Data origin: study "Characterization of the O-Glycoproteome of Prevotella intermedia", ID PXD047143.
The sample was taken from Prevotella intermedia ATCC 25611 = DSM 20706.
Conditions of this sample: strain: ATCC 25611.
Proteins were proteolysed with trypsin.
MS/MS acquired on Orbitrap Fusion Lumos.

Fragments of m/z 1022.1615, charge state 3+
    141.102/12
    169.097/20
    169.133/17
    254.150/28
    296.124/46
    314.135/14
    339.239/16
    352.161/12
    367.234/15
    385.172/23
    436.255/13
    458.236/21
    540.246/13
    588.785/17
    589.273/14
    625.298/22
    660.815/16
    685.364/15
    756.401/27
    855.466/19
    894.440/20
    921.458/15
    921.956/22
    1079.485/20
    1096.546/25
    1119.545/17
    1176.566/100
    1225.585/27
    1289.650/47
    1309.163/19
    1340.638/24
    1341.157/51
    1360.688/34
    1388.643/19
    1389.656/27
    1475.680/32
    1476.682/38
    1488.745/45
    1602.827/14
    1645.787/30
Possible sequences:
* ESPAPGGGTISAYM[+15.9949]GALGAALGTM[+31.9898]VANLSSHK: outside chance
* ESPAP[+15.9949]GGGTISAYMGALGAALGTM[+31.9898]VANLSSHK: outside chance
Localization is not certain.
Fragment ions (top candidate):
m/z 1176.566: y11
m/z 1289.650: y12
m/z 296.124: b3-H2O
m/z 1488.745: y15
m/z 1360.688: y13
m/z 756.401: y7
m/z 385.172: b4
m/z 458.236: y4
m/z 169.097: int(PA)
m/z 855.466: y8
m/z 588.785: y11^2+
m/z 1119.545: y10
m/z 685.364: y6
m/z 314.135: b3
m/z 141.102: int(PA-CO)